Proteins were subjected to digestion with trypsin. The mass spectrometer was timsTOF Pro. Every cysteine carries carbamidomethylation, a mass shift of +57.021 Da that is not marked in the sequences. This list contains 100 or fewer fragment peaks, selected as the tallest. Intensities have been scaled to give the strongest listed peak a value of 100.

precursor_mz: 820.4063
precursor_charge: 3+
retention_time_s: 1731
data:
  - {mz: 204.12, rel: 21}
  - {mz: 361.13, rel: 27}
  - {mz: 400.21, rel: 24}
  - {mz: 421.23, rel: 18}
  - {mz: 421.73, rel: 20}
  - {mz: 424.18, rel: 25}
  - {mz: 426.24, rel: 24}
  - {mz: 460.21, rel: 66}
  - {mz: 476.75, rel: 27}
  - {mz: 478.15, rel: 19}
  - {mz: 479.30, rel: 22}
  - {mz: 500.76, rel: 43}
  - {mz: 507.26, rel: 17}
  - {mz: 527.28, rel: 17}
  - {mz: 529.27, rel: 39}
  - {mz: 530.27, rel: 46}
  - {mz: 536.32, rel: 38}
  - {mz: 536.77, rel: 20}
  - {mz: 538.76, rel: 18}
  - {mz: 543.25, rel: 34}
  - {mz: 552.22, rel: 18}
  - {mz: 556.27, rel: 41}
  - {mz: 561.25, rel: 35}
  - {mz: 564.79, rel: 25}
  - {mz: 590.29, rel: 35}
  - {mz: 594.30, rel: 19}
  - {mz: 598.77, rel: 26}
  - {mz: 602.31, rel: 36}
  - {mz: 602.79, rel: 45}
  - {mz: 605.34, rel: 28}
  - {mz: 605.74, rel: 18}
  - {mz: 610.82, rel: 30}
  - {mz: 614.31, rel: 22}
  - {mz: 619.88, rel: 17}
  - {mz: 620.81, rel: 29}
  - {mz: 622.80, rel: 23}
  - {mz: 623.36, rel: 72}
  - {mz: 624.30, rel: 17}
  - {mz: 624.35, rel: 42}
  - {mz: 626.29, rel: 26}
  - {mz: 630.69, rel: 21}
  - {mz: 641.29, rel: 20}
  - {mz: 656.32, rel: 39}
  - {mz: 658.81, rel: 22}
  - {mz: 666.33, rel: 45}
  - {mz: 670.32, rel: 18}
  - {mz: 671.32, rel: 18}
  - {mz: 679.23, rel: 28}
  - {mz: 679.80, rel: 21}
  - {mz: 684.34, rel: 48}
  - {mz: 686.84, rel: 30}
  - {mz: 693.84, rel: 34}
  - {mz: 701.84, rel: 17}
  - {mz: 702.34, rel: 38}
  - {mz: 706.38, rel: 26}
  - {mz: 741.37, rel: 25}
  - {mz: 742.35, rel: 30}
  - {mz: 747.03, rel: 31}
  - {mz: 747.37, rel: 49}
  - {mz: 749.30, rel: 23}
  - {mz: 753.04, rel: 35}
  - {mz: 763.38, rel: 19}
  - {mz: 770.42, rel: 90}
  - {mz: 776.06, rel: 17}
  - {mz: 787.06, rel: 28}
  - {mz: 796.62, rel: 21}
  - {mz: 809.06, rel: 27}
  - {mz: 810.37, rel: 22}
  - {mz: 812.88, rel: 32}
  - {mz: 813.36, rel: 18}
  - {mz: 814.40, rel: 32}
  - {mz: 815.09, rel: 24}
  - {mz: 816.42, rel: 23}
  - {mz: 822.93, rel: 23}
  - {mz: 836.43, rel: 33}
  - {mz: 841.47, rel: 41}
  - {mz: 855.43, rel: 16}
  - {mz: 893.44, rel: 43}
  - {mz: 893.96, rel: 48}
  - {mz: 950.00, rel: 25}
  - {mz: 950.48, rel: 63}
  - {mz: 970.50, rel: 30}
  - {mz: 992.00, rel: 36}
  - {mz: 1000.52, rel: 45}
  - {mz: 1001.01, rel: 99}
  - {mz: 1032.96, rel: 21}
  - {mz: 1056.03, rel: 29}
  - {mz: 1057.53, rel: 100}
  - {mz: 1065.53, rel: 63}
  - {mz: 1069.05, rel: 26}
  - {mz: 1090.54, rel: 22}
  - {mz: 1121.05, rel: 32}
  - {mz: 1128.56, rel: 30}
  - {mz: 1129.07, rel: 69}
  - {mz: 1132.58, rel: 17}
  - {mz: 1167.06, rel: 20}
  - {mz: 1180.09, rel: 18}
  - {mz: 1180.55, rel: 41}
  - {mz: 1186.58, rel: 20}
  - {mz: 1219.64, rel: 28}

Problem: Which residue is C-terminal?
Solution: The residue is lysine (K).

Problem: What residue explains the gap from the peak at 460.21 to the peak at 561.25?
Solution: Spacing 101.04 -> threonine (T), residue mass 101.05.

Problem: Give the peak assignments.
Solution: 421.23 [y8^2]; 460.21 [b4]; 476.75 [y9-18^2]; 479.30 [y4]; 500.76 [b9-18^2]; 529.27 [y10^2]; 536.32 [y5]; 536.77 [b10-17^2]; 543.25 [b5-18]; 556.27 [y11-17^2]; 561.25 [b5]; 564.79 [y11^2]; 605.34 [y6-18]; 623.36 [y6]; 656.32 [b6-18]; 666.33 [b12^2]; 701.84 [b13^2]; 763.38 [y15-17^2]; 770.42 [y7]; 814.40 [parent-18^3]; 841.47 [y8]; 893.44 [y17^2]; 950.00 [y18^2]; 970.50 [y9]; 992.00 [y19-17^2]; 1000.52 [y19^2]; 1001.01 [y19^2 M+1]; 1056.03 [y20-18^2]; 1057.53 [y10]; 1128.56 [y11]; 1129.07 [y21^2]

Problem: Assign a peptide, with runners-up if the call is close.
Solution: TTQETIDKTANQASEAFSGFGKK, near certain

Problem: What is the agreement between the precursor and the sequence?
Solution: Theoretical m/z 820.4065; mass error -0.2 ppm.

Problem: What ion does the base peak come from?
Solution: The identity of the m/z 1057.53 peak is y10: the last 10 residues (SEAFSGFGKK), charge 1+.

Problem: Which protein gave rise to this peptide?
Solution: Adipogenesis regulatory factor (JEQ12_013041, A0A835ZRK7), residues 49 to 71.